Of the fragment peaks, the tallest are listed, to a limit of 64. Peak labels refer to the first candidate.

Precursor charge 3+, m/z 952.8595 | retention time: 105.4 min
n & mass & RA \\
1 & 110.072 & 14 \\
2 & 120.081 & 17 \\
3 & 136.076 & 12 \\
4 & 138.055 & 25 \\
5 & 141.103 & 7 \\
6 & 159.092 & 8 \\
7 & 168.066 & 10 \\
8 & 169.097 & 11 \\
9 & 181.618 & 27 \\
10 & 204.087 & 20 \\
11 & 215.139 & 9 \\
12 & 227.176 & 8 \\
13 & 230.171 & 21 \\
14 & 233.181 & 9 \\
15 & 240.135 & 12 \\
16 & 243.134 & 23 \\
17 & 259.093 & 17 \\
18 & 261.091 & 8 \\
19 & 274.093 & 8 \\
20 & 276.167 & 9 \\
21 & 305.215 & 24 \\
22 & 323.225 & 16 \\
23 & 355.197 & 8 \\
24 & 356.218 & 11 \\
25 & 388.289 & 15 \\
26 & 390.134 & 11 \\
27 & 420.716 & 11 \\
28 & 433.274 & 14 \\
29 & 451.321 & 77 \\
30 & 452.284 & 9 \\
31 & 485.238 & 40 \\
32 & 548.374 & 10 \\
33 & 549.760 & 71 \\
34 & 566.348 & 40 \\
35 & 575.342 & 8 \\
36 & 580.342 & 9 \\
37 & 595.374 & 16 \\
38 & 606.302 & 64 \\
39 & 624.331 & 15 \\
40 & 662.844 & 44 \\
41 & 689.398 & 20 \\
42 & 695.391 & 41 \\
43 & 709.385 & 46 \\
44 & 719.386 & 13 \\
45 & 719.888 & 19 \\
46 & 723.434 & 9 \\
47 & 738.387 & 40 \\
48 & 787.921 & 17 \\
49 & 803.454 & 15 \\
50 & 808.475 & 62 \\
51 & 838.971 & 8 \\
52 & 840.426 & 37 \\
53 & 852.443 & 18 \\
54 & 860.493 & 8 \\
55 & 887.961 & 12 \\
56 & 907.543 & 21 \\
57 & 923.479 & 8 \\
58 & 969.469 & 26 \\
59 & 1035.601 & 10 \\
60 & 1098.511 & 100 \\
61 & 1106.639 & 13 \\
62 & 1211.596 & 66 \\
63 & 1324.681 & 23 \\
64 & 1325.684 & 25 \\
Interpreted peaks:
451.32	y1 +K[TMTpro]
566.35	y2 +D
695.39	y3 +E
808.48	y4 +L
907.54	y5 +V
1035.60	y6 +Q
1106.64	y7 +A
433.27	b1 +[TMTpro]-Q
580.34	b2 +F
709.39	b3 +E
840.43	b4 +M
969.47	b5 +E
1098.51	b6 +E
1211.60	b7 +L
1324.68	b8 +I
215.14	internal-EL-CO
227.18	internal-LI
243.13	internal-EL
259.09	internal-EE
261.09	internal-EM
356.22	internal-ELI
390.13	internal-EME
120.08	imm F
305.22	cleaved tag
1325.68	b8 M+1
Potential peptides: {"[TMTpro]-QFEMEELILELAAQVLEDK[TMTpro]": "very high"}
Chemical formula: C116[13C]14H212N24[15N]4O40S | Mass error: +2.8 ppm | Explained intensity: 51% | Backbone bonds with an ion: 15 of 18 | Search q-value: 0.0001 | Neutral mass: 2855.557 Da

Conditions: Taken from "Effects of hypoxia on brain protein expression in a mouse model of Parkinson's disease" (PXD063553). Sample species: Mus musculus. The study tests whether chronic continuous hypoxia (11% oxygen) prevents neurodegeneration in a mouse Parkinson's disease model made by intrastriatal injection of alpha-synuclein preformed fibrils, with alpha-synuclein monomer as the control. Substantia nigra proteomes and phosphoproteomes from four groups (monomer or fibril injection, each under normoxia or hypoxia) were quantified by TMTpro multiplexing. Sample details: strain: C57BL/6J; material: substantia nigra; extract: phosphopeptide enrichment (Fe-NTA); method: TMTpro multiplex, Orbitrap LC-MS/MS; mixed conditions: alpha-synuclein monomer or preformed fibril injection, normoxia (21% oxygen) or hypoxia (11% oxygen). For digestion, trypsin was used. The fragmentation method was HCD.